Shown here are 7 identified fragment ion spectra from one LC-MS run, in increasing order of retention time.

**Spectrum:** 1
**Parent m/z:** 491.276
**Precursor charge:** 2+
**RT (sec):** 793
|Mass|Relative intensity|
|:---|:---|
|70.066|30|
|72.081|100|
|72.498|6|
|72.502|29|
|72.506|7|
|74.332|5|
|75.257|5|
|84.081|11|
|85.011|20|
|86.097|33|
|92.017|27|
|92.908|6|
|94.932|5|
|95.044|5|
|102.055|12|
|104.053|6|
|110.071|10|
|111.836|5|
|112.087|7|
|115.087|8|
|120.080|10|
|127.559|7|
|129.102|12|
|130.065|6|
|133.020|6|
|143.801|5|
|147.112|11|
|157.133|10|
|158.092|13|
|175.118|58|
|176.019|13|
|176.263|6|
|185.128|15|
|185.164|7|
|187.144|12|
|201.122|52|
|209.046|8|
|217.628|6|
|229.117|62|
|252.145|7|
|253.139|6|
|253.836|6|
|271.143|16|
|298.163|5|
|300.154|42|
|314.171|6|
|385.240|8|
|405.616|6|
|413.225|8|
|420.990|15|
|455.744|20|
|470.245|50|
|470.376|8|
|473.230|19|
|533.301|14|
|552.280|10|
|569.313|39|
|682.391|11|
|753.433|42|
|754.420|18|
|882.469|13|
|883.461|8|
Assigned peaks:
72.081: imm V
86.097: imm L/I
102.055: imm E
110.071: imm H
112.087: imm R-NH3
157.133: int AL-CO
158.092: y1-NH3
175.118: y1
185.128: int AL
201.122: a2
229.117: b2
300.154: b3
314.171: int EAL
413.225: y3
470.245: y4
569.313: y5
682.391: y6
753.433: y7
882.469: y8
Candidate: VEALVGTHR - 0.99
PTMs: none; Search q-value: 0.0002

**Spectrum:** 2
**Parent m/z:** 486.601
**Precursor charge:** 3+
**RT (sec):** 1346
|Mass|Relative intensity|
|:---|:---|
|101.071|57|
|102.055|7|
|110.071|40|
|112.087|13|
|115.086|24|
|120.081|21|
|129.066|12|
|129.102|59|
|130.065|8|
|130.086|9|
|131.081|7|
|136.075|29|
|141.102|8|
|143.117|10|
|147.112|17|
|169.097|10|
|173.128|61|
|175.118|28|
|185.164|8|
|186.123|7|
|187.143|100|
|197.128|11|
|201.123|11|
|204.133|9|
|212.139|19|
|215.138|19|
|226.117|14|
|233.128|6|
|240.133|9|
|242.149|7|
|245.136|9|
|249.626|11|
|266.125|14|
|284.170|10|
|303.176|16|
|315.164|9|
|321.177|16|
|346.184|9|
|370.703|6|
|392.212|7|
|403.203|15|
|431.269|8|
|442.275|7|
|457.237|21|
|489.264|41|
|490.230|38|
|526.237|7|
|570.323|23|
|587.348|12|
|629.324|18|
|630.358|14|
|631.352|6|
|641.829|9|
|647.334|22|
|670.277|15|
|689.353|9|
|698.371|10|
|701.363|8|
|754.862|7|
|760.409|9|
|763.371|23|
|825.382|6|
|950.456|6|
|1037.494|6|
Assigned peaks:
101.071: imm Q
102.055: imm E
120.081: b2-H2O++
129.102: y1-H2O
130.086: y1-NH3
147.112: y1
240.133: b2-NH3
245.136: y5++
315.164: y7-H2O++
321.177: y3
392.212: y4
457.237: b4
489.264: y5
570.323: b5
629.324: y7-H2O
647.334: y7
698.371: b6
760.409: y8
Candidate: KQAEIQLGTPASSK - 0.99
PTMs: none; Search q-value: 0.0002

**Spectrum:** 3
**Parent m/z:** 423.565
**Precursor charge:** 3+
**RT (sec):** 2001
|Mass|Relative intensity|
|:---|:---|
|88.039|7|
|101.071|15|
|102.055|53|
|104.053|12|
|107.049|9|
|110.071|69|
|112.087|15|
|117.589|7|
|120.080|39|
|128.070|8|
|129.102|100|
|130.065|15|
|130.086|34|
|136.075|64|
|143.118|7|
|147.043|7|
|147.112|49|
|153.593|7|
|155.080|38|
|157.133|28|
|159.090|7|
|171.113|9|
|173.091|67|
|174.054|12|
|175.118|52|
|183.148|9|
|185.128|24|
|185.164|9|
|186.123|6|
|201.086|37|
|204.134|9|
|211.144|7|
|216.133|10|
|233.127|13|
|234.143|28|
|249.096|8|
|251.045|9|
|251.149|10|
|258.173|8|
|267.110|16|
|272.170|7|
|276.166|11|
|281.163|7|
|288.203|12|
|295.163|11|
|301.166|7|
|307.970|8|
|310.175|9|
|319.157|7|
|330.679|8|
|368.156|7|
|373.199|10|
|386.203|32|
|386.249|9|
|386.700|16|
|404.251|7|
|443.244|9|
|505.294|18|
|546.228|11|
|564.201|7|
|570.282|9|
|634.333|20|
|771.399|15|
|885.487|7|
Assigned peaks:
102.055: imm E
110.071: imm H
129.102: y1-H2O
130.086: y1-NH3
147.112: y1
173.091: a2
201.086: b2
216.133: y2-H2O
234.143: y2
368.156: int HET
386.203: y7++
404.251: y4
505.294: y5
634.333: y6
771.399: y7
Candidate: AEALLHETGLSK - 0.99
PTMs: none; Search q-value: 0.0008

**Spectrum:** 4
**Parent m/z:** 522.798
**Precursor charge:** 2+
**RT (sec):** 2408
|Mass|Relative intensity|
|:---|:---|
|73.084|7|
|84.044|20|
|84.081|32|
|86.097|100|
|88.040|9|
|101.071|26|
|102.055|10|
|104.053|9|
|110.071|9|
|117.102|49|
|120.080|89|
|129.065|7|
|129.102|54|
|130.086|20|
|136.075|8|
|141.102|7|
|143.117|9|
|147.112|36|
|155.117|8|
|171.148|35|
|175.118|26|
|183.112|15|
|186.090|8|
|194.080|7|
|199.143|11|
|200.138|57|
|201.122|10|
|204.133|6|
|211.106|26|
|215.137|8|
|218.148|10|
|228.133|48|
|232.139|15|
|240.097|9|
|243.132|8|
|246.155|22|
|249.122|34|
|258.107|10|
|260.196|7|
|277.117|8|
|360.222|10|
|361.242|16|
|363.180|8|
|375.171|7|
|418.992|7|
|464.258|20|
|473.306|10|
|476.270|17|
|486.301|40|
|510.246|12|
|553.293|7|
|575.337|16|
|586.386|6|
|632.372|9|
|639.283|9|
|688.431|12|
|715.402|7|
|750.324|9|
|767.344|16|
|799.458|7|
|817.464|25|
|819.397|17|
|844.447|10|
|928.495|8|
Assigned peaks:
84.044: imm E-H2O
84.081: imm K-NH3
86.097: imm L/I
88.040: imm D
101.071: imm Q
102.055: imm E
129.102: y1-H2O
130.086: y1-NH3
147.112: y1
200.138: a2
211.106: b2-NH3
228.133: b2
260.196: y2
361.242: y3
464.258: y8-H2O++
476.270: y4
575.337: y5
799.458: y7-H2O
817.464: y7
928.495: y8-NH3
Candidate: VQELVDTLK - 0.99
PTMs: none; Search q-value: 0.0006

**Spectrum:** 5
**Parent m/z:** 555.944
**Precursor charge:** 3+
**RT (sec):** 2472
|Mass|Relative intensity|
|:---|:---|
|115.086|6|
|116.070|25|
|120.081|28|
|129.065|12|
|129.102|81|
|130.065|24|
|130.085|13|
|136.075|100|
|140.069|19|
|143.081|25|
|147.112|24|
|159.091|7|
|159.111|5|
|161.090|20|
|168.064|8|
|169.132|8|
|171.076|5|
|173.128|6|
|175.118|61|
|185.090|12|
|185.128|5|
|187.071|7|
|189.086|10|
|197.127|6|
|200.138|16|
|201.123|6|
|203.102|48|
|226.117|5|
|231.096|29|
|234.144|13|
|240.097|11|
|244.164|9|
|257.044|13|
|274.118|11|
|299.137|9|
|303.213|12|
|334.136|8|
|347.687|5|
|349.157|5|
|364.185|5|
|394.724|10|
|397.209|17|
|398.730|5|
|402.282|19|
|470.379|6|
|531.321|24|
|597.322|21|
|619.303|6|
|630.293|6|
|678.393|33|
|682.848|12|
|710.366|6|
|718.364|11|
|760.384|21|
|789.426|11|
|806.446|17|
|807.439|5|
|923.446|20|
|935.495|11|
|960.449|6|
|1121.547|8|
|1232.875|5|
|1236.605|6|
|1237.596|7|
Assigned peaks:
120.081: imm F
159.091: imm W
175.118: y1
203.102: a2
231.096: b2
303.213: y2
394.724: y6-H2O++
402.282: y3
531.321: y4
678.393: y5
682.848: y10++
718.364: y11++
789.426: y6-NH3
806.446: y6
935.495: y7
1236.605: y9
Candidate: TEAKDWEQFEVKR - 0.99
PTMs: none; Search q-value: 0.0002
Probably co-isolated: STYYSLYSK, 2+, precursor 556.27. Ions: y1 147.112, b2 189.086, y2 234.144, y3 397.209, y5 597.322, y6 760.384, y7 923.446

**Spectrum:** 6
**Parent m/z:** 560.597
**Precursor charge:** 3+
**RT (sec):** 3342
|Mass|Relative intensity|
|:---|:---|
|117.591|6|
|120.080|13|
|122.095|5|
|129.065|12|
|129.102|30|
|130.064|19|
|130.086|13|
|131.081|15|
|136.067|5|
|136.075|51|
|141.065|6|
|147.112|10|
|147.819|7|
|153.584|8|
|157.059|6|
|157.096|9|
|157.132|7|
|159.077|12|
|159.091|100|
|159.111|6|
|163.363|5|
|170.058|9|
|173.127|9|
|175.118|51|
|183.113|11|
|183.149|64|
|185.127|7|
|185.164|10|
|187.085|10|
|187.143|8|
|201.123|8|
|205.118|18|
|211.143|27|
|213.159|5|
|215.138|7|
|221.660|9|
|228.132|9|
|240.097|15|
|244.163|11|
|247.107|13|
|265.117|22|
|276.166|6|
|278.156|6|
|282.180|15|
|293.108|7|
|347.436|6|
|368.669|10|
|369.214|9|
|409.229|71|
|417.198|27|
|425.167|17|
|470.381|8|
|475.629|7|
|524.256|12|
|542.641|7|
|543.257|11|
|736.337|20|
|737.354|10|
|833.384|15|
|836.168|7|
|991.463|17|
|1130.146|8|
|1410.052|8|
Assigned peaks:
131.081: int AS-CO
136.075: imm Y
141.065: int AS-H2O
157.132: int IA-CO
159.077: int AS
159.091: imm W
175.118: y1
183.149: int PI-CO
185.127: int IA
205.118: y3++
211.143: int PI
265.117: a2
282.180: int PIA
293.108: b2
368.669: y6++
369.214: int PIAS
409.229: y3
417.198: y7++
425.167: int PPDD
524.256: y4
736.337: y6
833.384: y7
991.463: y9
Candidate: EYWPIASPPDDPHR - 0.99
PTMs: none; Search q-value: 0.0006

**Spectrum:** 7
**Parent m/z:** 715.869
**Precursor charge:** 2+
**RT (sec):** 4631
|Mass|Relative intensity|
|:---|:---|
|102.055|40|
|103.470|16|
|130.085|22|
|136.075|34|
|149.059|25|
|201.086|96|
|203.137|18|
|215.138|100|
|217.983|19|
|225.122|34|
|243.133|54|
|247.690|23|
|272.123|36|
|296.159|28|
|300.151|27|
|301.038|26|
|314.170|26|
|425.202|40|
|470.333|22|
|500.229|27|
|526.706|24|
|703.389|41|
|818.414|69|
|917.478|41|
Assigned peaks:
102.055: a1
130.085: y1-NH3
201.086: int AE
215.138: a2
225.122: b2-H2O
243.133: b2
272.123: int AEA
296.159: b3-H2O
300.151: int EAV
314.170: b3
425.202: b4-H2O
703.389: y7
818.414: y8
917.478: y9
Candidate: ELAEAVDALEAATK - 0.90
PTMs: none; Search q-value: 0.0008

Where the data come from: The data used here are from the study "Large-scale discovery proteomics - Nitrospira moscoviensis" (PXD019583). organism=Nitrospira moscoviensis. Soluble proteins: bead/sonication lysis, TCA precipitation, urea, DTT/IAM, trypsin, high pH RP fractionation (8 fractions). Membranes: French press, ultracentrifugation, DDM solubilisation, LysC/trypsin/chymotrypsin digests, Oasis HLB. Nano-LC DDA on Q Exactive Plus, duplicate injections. Conditions of this sample: run type: fraction series; strain: M-1; genome: NZ_CP011801.1; material: cells; medium: NOB mineral salts medium with nitrite; setting: membrane bioreactor, steady state; extract: soluble protein fraction, high pH reversed-phase fractionated; fraction: high pH fraction 3. The digestion used trypsin.